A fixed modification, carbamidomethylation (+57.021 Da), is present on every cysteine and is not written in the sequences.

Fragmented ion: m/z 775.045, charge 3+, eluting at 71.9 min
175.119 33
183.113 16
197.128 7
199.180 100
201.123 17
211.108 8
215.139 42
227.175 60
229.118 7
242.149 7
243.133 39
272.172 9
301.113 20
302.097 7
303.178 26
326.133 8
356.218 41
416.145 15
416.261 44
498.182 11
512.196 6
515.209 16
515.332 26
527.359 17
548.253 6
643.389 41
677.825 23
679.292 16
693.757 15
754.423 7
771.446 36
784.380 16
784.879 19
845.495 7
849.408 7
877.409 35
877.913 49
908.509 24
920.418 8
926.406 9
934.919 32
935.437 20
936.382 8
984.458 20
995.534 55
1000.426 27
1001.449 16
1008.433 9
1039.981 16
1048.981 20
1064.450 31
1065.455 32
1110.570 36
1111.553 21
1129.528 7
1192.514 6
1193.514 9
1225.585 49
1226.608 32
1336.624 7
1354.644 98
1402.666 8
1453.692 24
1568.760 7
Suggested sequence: IIEVN(+0.98)GENVEDDSHQQVIQR
Assignment confidence: 98%
Intensity explained: 74%; Bonds covered: 17 of 19; From protein: SLC9A3R1 (MEDL_3036, A0A8S3PUB7); Residues: 383-402; Measured neutral mass: 2322.113 Da; Order not shown by the fragments: G6-E7
Peak assignments: 175.119 y1, 199.180 a2, 201.123 internal EV-CO, 211.108 internal EV-H2O, 215.139 internal IE-CO, 227.175 b2, 229.118 internal EV, 242.149 internal IQ, 243.133 internal IE, 301.113 internal GEN, 302.097 internal N(+0.98)GE, 303.178 y2, 356.218 b3, 416.145 internal N(+0.98)GEN, 416.261 y3, 515.332 y4, 643.389 y5, 677.825 y11^2+, 754.423 y6-NH3, 771.446 y6, 784.380 y13^2+, 784.879 y13^2+ isotope, 877.409 y15^2+, 877.913 y15^2+ isotope, 908.509 y7, 926.406 y16-NH3^2+, 934.919 y16^2+, 984.458 y17^2+, 995.534 y8, 1039.981 y18-H2O^2+, 1048.981 y18^2+, 1110.570 y9, 1225.585 y10, 1336.624 y11-H2O, 1354.644 y11, 1453.692 y12

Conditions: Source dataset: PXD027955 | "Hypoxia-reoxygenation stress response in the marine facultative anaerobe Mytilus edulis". The sample is from Mytilus edulis. The sample: material: digestive gland mitochondria; extract: phosphoprotein enrichment; treatment: normoxic control. For digestion, trypsin was used. Spectrometer: Q Exactive.